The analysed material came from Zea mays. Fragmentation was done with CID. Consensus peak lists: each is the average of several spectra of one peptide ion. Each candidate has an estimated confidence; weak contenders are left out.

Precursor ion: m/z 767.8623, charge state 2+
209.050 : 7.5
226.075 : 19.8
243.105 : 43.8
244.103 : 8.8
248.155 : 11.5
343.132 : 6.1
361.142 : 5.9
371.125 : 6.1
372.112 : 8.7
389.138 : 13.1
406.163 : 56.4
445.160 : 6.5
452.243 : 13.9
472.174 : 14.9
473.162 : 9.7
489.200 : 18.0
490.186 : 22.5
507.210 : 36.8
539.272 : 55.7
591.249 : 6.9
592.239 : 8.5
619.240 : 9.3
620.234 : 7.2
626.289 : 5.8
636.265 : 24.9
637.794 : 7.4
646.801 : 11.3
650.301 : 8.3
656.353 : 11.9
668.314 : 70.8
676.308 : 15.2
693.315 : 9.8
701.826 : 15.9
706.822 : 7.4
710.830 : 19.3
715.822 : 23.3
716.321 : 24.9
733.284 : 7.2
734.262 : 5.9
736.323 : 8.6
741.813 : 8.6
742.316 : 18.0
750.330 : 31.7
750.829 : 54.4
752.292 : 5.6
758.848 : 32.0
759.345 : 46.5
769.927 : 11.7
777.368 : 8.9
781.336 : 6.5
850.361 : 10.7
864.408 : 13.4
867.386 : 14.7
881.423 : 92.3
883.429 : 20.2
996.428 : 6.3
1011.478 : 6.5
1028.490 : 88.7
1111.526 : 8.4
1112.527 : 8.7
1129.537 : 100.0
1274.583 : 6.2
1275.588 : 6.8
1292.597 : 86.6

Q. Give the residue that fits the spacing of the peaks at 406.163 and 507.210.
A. The residue mass of threonine (T) is 101.048, which matches the gap of 101.047.

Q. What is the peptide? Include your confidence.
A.
1. NQYTFNVESGFTK 99%

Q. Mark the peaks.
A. 248.155: y2, 452.243: y4, 539.272: y5, 668.314: y6, 881.423: y8, 1028.490: y9, 1129.537: y10, 1292.597: y11, 646.801: y11(2+), 710.830: y12(2+), 243.105: b2, 406.163: b3, 507.210: b4, 867.386: b7, 996.428: b8, 650.301: y6-H2O, 1111.526: y10-H2O, 1274.583: y11-H2O, 637.794: y11-H2O(2+), 701.826: y12-H2O(2+), 226.075: b2-NH3, 389.138: b3-NH3, 489.200: b4-H2O, 490.186: b4-NH3, 636.265: b5-H2O, 850.361: b7-NH3, 758.848: p-H2O(2+), 759.345: p-H2O(2+) 13C, 1112.527: y10-H2O 13C, 1275.588: y11-H2O 13C

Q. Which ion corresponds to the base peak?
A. The signal at m/z 1129.537 is annotated y10: the last 10 residues (TFNVESGFTK), charge 1+.

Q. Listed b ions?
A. b2, b3, b4, b7 and b8.